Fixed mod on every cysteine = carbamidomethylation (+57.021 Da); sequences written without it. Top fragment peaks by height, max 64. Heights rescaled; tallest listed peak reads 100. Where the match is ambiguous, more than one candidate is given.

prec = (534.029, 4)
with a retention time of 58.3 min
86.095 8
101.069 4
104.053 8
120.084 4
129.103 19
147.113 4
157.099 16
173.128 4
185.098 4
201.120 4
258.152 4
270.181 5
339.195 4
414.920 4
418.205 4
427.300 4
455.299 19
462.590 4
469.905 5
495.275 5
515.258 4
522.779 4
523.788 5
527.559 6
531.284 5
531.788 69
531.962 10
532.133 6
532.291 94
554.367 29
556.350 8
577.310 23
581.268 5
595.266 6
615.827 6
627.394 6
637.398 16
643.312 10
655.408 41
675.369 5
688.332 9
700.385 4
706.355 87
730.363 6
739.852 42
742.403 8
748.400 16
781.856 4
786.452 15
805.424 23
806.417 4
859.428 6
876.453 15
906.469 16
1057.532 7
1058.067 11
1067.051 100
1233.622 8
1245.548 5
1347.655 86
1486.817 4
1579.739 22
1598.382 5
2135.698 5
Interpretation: GKGVLVTMNDEIQSGRDVSK, probability 90%
PTMs: none; Chemical formula: C88H153N27O32S; Bonds covered: 9 of 19; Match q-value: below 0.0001; Stretches of unproven order: G1-L5, D10-E11, S14-S19
Interpreted peaks: 1067.051 (precursor++); 1347.655 (y12+); 739.852 (y13++); 655.408 (b7+); 554.367 (b6+); 1579.739 (y14+); 455.299 (b5+); 129.103 (y1-H2O+); 637.398 (b7-H2O+); 748.400 (y7+); 876.453 (y8+); 786.452 (b8+); 104.053 (imm M); 86.095 (imm L/I); 1233.622 (y11+); 859.428 (y8-NH3+); 270.181 (int. GVL); 495.275 (y9++); 147.113 (y1+); 781.856 (y14-NH3++)

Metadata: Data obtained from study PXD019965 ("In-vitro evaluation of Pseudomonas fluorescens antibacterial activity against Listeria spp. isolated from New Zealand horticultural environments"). The sample was prepared from Pseudomonas fluorescens. Recorded for this sample: material: cells; medium: BHI broth; time: 24 h growth; extract: whole-cell lysate, tryptic digest. Protein digestion was performed with trypsin. What were the spectra measured on? TripleTOF 6600.